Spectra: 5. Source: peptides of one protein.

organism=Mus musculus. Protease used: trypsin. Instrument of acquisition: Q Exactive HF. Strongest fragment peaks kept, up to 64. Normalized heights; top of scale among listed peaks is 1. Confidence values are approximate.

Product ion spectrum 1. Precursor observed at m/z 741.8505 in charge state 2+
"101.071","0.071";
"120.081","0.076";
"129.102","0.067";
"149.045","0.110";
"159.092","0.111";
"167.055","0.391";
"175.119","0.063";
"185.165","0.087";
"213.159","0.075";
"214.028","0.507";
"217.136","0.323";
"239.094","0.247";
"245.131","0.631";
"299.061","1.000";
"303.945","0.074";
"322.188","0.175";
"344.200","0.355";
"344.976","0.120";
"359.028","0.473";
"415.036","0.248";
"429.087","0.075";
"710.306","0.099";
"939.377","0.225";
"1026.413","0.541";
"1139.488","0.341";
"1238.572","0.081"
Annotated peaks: 175.119: y1 +R, 322.188: y2 +F, 710.306: y6, 939.377: y9 +GGD, 1026.413: y10 +S, 1139.488: y11 +I, 1238.572: y12 +V, 245.131: b2 +ML, 344.200: b3 +V, 217.136: a2, 185.165: internal LV-28, 213.159: internal LV, 120.081: F immonium
Best hit: MLVISGGDGSEDFR
ID confidence: very strong

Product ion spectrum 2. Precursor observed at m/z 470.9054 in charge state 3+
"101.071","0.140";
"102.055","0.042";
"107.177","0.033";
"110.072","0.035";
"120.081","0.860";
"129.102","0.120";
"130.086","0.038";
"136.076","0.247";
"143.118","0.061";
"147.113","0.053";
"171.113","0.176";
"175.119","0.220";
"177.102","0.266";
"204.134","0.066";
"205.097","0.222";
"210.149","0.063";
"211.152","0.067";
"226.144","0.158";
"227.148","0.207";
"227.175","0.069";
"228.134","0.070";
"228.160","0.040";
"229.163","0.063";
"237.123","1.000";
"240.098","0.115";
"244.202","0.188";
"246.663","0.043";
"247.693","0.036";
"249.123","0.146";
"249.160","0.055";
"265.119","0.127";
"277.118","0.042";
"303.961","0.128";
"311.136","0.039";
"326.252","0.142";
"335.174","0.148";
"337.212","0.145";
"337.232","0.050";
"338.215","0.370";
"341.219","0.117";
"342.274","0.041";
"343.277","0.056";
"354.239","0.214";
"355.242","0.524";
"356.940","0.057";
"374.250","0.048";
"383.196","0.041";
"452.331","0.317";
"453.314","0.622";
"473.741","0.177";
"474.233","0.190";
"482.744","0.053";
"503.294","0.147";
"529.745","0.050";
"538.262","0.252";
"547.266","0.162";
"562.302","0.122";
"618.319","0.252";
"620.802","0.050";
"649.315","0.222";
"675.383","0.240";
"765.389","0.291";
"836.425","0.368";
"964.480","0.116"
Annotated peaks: 175.119: y1 +R, 374.250: y3 +AK, 503.294: y4 +E, 618.319: y5 +D, 765.389: y6 +F, 383.196: y6^2, 836.425: y7 +A, 964.480: y8 +Q, 482.744: y8^2, 547.266: y9^2 +E, 620.802: y10^2 +F, 649.315: y11^2 +G, 171.113: b2 +LG, 473.741: y8-18^2, 474.233: y8-17^2, 538.262: y9-18^2, 143.118: a2, 101.071: Q immonium, 102.055: E immonium, 120.081: F immonium
Best hit: LGFEQAFDEAKR
ID confidence: very strong

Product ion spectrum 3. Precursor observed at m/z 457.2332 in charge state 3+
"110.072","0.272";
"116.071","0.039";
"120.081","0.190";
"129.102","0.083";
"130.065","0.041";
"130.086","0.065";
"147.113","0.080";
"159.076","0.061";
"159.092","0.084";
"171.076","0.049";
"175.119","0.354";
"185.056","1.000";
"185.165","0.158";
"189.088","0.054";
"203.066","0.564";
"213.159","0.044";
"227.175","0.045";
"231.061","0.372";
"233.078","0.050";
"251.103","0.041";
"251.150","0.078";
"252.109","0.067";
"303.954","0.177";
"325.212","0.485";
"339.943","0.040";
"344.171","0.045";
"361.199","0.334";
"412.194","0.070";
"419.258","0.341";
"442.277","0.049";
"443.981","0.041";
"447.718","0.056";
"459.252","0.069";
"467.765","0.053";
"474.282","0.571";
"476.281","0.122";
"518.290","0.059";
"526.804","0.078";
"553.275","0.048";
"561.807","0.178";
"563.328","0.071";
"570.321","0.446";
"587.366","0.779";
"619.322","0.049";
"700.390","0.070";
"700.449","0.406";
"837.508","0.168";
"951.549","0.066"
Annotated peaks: 175.119: y1 +R, 361.199: y2 +W, 474.282: y3 +L, 587.366: y4 +L, 700.449: y5 +L, 837.508: y6 +H, 419.258: y6^2, 951.549: y7 +N, 476.281: y7^2, 526.804: y8^2 +T, 570.321: y9^2 +S, 231.061: b2 +DD, 344.171: y2-17, 467.765: y7-17^2, 518.290: y8-17^2, 561.807: y9-17^2, 619.322: y10-17^2, 203.066: a2, 171.076: internal ST-18, 189.088: internal ST, 227.175: internal LL, 251.150: internal HL, 252.109: internal NH, 110.072: H immonium, 159.092: W immonium
Best hit: DDSTNHLLLWR
ID confidence: very strong

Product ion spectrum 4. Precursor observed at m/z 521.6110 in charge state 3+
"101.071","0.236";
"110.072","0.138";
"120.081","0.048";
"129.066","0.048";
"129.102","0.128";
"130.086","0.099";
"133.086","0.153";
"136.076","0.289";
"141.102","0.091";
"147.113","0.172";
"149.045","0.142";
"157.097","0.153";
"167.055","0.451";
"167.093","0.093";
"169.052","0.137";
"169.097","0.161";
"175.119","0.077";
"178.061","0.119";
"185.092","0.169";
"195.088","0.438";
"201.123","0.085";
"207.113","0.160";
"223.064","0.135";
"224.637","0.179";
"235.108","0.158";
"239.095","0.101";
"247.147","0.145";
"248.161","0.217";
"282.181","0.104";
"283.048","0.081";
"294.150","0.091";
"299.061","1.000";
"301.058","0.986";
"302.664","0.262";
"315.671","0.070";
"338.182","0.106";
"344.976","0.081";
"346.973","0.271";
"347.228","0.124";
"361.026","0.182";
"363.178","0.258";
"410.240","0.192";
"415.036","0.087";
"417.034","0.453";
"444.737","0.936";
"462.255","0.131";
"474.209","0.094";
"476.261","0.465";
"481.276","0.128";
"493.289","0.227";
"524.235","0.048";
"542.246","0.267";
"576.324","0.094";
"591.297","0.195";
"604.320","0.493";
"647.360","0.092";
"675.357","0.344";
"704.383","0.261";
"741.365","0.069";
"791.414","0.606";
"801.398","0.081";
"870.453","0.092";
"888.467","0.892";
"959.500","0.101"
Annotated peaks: 147.113: y1 +K, 248.161: y2 +T, 347.228: y3 +V, 462.255: y4 +D, 591.297: y5 +E, 704.383: y6 +L, 791.414: y7 +S, 888.467: y8 +P, 444.737: y8^2, 959.500: y9 +A, 195.088: b2 +GH, 363.178: b4 +PA, 476.261: b5 +L, 604.320: b6 +Q, 302.664: b6^2, 675.357: b7 +A, 338.182: b7^2, 129.102: y1-18, 130.086: y1-17, 870.453: y8-18, 294.150: b6-17^2, 167.093: a2, 576.324: a6, 647.360: a7, 141.102: internal PA-28, 157.097: internal PS-28, 169.097: internal PA, 185.092: internal PS, 201.123: internal SL, 282.181: internal PAL, 410.240: internal PALQ, 481.276: internal PALQA, 542.246: internal PSLED, 101.071: Q immonium, 110.072: H immonium
Best hit: GHPALQAPSLEDVTK
ID confidence: very strong

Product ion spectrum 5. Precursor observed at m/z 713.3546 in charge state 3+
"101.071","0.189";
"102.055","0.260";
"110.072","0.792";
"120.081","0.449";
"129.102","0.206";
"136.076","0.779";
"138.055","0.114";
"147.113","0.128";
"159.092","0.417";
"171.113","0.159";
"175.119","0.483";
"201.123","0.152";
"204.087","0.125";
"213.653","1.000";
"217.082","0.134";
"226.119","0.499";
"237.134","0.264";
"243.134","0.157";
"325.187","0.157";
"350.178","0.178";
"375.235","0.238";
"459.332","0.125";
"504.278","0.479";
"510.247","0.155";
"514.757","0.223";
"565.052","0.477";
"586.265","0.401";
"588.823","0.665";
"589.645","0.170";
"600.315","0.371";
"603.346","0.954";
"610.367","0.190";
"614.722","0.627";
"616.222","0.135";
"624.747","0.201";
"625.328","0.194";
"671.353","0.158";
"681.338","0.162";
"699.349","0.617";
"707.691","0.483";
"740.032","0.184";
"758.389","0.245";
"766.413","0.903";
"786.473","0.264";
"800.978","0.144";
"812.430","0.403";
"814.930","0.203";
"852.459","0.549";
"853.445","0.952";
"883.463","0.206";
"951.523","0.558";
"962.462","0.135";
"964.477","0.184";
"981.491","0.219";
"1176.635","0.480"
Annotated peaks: 175.119: y1 +R, 375.235: y3 +SL, 504.278: y4 +E, 603.346: y5 +V, 766.413: y6 +Y, 853.445: y7 +S, 981.491: y8 +Q, 237.134: b2 +HV, 586.265: b5 +TM(+15.99)T, 699.349: b6 +L, 350.178: b6^2, 812.430: b7 +L, 514.757: b9^2 +DT, 964.477: y8-17, 681.338: b6-18, 671.353: a6, 201.123: internal VT, 217.082: internal DT, 101.071: Q immonium, 102.055: E immonium, 110.072: H immonium, 136.076: Y immonium
Best hit: HVTM(+15.99)TLLDTEQSYVESLR
ID confidence: very strong
Likely interfering peptide: WSVHIAMHPQVNIYSVTR/3 at m/z 713.37, with 510.247: b4, 625.328: y5, 852.459: y7, 951.523: y8, 962.462: b8, 1176.635: y10

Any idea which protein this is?
Rho guanine nucleotide exchange factor 17 (Arhgef17, Q80U35).